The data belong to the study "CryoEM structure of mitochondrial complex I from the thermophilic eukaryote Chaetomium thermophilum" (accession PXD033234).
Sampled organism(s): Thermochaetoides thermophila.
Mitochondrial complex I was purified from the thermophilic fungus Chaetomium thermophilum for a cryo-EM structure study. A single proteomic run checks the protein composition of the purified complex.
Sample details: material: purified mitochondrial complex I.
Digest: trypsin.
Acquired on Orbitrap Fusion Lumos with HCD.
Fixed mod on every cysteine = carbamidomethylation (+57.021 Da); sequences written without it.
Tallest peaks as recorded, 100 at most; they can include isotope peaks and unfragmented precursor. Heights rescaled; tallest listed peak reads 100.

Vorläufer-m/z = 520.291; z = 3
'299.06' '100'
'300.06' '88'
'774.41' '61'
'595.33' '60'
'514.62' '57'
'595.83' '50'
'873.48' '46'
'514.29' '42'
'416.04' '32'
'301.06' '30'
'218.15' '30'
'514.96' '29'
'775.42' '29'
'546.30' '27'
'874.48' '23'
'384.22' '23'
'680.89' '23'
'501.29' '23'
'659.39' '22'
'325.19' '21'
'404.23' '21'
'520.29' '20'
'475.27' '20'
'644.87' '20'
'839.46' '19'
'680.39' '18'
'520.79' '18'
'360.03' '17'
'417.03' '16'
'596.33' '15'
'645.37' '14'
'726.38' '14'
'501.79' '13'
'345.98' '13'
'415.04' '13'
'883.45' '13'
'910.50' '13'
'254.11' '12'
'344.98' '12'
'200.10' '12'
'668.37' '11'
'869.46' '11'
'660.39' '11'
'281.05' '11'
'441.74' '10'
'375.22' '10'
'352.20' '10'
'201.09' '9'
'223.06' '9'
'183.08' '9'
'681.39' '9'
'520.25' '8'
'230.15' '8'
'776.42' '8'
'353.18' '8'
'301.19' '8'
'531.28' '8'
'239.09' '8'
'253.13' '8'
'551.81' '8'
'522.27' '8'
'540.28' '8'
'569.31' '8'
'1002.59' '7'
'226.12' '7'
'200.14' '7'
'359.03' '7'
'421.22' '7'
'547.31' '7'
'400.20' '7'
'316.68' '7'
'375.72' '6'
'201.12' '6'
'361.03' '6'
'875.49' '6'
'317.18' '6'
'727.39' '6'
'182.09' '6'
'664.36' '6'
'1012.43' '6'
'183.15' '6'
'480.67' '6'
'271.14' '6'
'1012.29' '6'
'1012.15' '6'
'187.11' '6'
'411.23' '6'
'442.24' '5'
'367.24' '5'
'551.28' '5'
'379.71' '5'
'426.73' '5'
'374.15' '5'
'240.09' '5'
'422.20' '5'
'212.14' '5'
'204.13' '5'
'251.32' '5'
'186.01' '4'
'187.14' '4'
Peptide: QAAVSTKVDLAAWAK [99%]
Mods: none
Intensity explained: 58%
Bonds covered: 12 of 14
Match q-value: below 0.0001
Source protein: sphingolipid C(9)-methyltransferase (CTHT_0071450, G0SFN1)
Order not shown by the fragments: Q1-A2, A14-K15
Labelled peaks: 182.09 (b2-18); 183.08 (b2-17); 187.11 (VS internal); 200.10 (b2); 200.14 (y2-18); 201.12 (y2-17); 212.14 (TK-18 internal); 218.15 (y2); 230.15 (TK internal); 253.13 (b3-18); 254.11 (b3-17); 271.14 (b3); 317.18 (STK internal); 352.20 (b4-18); 353.18 (b4-17); 384.22 (b8-18^2); 400.20 (AAWA internal); 404.23 (y3); 441.74 (b9-18^2); 442.24 (b9-18^2 iso1); 475.27 (y4); 501.29 (y9^2); 501.79 (y9^2 iso1); 514.29 (prec-18^3); 514.62 (prec-18^3 iso1); 514.96 (prec-18^3 iso2); 520.29 (prec^3); 540.28 (b6-18); 546.30 (y5); 547.31 (y5 iso1); 551.81 (y10^2); 569.31 (b12-18^2); 595.33 (y11^2); 595.83 (y11^2 iso1); 596.33 (y11^2 iso2); 644.87 (y12^2); 645.37 (y12^2 iso1); 659.39 (y6); 660.39 (y6 iso1); 668.37 (b7-18); 680.39 (y13^2); 680.89 (y13^2 iso1); 681.39 (y13^2 iso2); 774.41 (y7); 775.42 (y7 iso1); 776.42 (y7 iso2); 873.48 (y8); 874.48 (y8 iso1); 875.49 (y8 iso2); 883.45 (b9-17)